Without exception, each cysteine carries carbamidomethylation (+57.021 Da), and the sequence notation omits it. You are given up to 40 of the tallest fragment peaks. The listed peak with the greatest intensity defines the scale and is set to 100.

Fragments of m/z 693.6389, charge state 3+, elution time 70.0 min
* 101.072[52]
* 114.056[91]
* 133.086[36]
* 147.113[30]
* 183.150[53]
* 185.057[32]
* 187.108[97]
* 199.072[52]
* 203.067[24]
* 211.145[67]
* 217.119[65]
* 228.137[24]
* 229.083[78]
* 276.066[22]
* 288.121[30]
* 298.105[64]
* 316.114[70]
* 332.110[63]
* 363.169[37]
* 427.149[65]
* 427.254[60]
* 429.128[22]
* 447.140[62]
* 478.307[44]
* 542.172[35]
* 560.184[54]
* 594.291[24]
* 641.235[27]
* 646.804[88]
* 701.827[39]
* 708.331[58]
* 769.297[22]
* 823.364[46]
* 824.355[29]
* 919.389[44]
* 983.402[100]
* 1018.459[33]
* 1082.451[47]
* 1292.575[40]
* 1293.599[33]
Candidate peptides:
- (+42.01)-ADSEDVQPLVCDNGSGM(+15.99)VK	99%
PTMs: acetylation on the N-terminus and oxidation on M17
Elemental formula: C83H135N23O35S2
Theoretical neutral mass: 2077.8932 Da
Error: +0.8 ppm
Explained intensity: 74%
Bond coverage: 11 of 18
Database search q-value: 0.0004
Protein: Actin (AXG93_763s1210, A0A176WPQ5)
Ion assignments: 101.072 (imm. Q); 114.056 (b1); 147.113 (y1); 183.150 (PL-CO internal); 185.057 (DS-H2O internal); 203.067 (DS internal); 211.145 (PL internal); 228.137 (VQ internal); 229.083 (b2); 276.066 (CD internal); 288.121 (a3); 298.105 (b3-H2O); 316.114 (b3); 332.110 (DSE internal); 427.149 (b4-H2O); 447.140 (DSED internal); 542.172 (b5-H2O); 560.184 (b5); 594.291 (y6); 641.235 (b6-H2O); 646.804 (y12^2+); 701.827 (y13-H2O^2+); 708.331 (y7); 769.297 (b7-H2O); 823.364 (y8); 919.389 (y9-CH4SO); 983.402 (y9); 1018.459 (y10-CH4SO); 1082.451 (y10)

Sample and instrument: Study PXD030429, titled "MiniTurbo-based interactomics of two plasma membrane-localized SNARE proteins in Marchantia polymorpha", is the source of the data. The sample was taken from Marchantia polymorpha. Enzymatic digestion was performed using trypsin. Fragmentation by HCD; spectra measured on Q Exactive.